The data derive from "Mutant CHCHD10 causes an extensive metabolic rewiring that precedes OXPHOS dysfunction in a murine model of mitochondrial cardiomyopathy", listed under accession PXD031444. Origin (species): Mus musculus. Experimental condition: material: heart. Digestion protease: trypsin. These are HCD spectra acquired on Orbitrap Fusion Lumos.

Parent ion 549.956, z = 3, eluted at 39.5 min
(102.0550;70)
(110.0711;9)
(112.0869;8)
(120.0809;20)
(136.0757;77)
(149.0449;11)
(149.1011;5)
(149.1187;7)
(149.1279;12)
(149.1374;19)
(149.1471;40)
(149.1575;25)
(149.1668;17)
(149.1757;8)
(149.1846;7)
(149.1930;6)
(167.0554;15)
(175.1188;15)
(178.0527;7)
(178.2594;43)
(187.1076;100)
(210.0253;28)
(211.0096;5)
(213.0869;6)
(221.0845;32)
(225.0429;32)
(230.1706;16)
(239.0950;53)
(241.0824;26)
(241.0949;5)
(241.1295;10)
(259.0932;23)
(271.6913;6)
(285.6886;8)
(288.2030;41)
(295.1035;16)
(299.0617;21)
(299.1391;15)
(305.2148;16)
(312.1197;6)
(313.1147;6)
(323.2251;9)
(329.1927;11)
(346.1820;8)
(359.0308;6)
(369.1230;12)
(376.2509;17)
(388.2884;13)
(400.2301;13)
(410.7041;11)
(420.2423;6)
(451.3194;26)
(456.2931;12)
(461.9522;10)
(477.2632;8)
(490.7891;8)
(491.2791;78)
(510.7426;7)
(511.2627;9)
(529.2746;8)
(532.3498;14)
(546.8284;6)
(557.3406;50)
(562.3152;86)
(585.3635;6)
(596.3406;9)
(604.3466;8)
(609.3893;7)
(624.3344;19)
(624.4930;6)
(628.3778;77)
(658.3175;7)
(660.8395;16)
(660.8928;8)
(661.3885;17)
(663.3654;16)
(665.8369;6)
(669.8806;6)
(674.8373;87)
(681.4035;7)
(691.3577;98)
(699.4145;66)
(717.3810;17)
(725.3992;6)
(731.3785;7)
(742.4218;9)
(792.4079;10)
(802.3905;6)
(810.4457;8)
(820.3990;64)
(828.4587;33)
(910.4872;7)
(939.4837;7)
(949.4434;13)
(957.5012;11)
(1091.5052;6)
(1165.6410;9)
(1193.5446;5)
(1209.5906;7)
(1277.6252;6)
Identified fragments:
- 102.0550: immonium E
- 112.0869: immonium R-NH3
- 187.1076: y2
- 241.0824: internal EE-H2O
- 259.0932: internal EE
- 305.2148: tag ion
- 329.1927: internal ATR
- 376.2509: b1
- 400.2301: internal AATR
- 456.2931: y4
- 491.2791: b2
- 557.3406: y5
- 562.3152: b3
- 628.3778: y6
- 663.3654: a4
- 665.8369: b10-H2O++
- 674.8373: b10++
- 681.4035: y7-H2O
- 691.3577: b4
- 699.4145: y7
- 731.3785: b11++
- 792.4079: a5
- 802.3905: b5-H2O
- 810.4457: y8-H2O
- 820.3990: b5
- 828.4587: y8
- 939.4837: y9-H2O
- 949.4434: b6
- 957.5012: y9
Plausible peptides:
* (tmtpro)-ADAEEEAATRIPA | high, 99%
PTMs: a TMTpro tag on the N-terminus; Explained intensity: 51%; Bond coverage: 11 of 12; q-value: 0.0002; Protein match: Cytoplasmic dynein 1 intermediate chain 2 (Dync1i2, O88487); Protein positions: 600-612; Residues the ladder does not order: P12-A13